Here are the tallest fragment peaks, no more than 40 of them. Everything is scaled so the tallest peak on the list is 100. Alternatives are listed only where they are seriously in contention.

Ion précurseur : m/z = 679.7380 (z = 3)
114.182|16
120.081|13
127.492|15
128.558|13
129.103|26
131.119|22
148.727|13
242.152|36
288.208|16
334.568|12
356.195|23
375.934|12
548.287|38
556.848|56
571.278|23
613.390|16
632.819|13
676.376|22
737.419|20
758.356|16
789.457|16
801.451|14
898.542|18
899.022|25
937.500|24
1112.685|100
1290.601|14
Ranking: {"LQNLDDLLPILLKPEFR": "90%"}
Elemental formula: C95H157N23O26; Theoretical neutral mass: 2036.1670 Da; Precursor mass error: +12.3 ppm; Intensity explained: 51%; Backbone bonds with an ion: 7 of 16; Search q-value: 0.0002; Source protein: Uncharacterized protein (DEACI_2579, A0A8S0VXM3); Location: 97-113; Species: Acididesulfobacillus acetoxydans; Precursor neutral mass: 2036.192 Da; Residues the ladder does not order: L1-Q2, L4-L7, P9-L11, P14-R17
Fragment matches:
- 548.287: y4
- 676.376: y5 +K
- 789.457: y6 +L
- 1112.685: y9 +PIL
- 556.848: y9^2
- 613.390: y10^2 +L
- 242.152: b2 +LQ
- 356.195: b3 +N
- 120.081: F immonium

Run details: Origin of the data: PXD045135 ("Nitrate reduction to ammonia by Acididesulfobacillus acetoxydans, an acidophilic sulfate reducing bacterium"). Source species: Acididesulfobacillus acetoxydans. Sample conditions: strain: DSM 29876; material: cells; medium: anoxic basal medium with glycerol and yeast extract; time: mid-exponential phase; treatment: nitrate as electron acceptor (20 mM nitrate). enzyme=trypsin. Run on Orbitrap Exploris 480, fragmented with HCD.